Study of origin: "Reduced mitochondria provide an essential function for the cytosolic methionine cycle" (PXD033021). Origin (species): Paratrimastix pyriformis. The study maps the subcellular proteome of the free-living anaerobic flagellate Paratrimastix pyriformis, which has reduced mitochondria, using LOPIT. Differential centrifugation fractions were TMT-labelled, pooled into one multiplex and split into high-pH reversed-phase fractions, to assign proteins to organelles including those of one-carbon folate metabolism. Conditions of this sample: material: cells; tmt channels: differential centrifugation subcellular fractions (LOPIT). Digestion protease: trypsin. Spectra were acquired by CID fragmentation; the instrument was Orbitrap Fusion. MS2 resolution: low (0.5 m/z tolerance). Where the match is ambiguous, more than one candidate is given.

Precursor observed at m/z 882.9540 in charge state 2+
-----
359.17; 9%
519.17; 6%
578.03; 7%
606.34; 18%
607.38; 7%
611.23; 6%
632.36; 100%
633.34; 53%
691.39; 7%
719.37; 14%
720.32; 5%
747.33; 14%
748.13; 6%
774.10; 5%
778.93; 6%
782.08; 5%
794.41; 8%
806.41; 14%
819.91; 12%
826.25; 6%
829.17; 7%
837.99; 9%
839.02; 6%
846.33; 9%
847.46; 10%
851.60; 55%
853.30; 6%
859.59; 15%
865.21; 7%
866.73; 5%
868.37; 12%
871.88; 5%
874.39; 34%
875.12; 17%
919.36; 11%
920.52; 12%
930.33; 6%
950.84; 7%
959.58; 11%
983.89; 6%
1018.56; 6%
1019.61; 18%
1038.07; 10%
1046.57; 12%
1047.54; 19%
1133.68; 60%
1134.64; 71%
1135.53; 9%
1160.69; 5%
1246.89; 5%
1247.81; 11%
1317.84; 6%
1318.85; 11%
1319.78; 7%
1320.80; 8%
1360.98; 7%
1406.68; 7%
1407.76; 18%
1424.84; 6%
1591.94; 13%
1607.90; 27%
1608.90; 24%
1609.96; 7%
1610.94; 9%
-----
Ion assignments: 359.17 -> b1, 519.17 -> y5, 606.34 -> b3, 607.38 -> b3 M+1, 632.36 -> y6, 633.34 -> y6 M+1, 691.39 -> a4, 719.37 -> b4, 720.32 -> b4 M+1, 747.33 -> y7, 806.41 -> b5, 846.33 -> y8, 874.39 -> parent-H2O(2+), 919.36 -> b6, 959.58 -> y9, 1018.56 -> b7, 1046.57 -> y10, 1133.68 -> b8, 1317.84 -> b10, 1406.68 -> y13
Match: (+229.16)-ESC(+57.02)ISLVDLAGSER (0.99)
Modified residues: a TMT 6/10/11-plex tag on the N-terminus and carbamidomethylation on C3; Elemental formula: C70[13C]4H126N19[15N]O27S; Monoisotopic mass: 1763.8927 Da; From protein: Kinesin-related protein 1 (PAPYR_4179, A0ABQ8UPZ6); Position in protein: 254-267; Organism: Paratrimastix pyriformis; Precursor neutral mass: 1763.893 Da